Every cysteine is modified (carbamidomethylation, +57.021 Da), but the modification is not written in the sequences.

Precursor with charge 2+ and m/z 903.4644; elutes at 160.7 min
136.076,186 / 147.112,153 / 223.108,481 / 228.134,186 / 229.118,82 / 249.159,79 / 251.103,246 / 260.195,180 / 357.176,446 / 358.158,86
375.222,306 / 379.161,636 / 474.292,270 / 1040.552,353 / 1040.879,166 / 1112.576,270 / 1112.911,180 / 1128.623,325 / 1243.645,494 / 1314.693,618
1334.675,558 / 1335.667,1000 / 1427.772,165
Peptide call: SYQLADGQEQLVVDLK (0.99)
Elemental formula: C79H128N20O28; Explained intensity: 61%; Bonds covered: 9 of 15; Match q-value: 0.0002; Protein's organism: Pseudomonas putida; Precursor neutral mass: 1804.914 Da; Order not shown by the fragments: S1-Y2, G7-V12
Peaks accounted for: 379.161 b3, 1314.693 y12, 1243.645 y11, 223.108 a2, 357.176 internal LADG, 1128.623 y10, 375.222 y3, 474.292 y4, 251.103 b2, 136.076 Imm-Y, 260.195 y2, 1427.772 y13, 147.112 y1, 229.118 internal DL

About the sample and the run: Species: Pseudomonas putida KT2440. Recorded for this sample: strain: PaW85 (KT2440 isogenic); material: whole cells; genotype: wild type; medium: M9 glucose + casamino acids; time: mid-log phase. Digestion protease: trypsin. MS instrument: LTQ Orbitrap XL.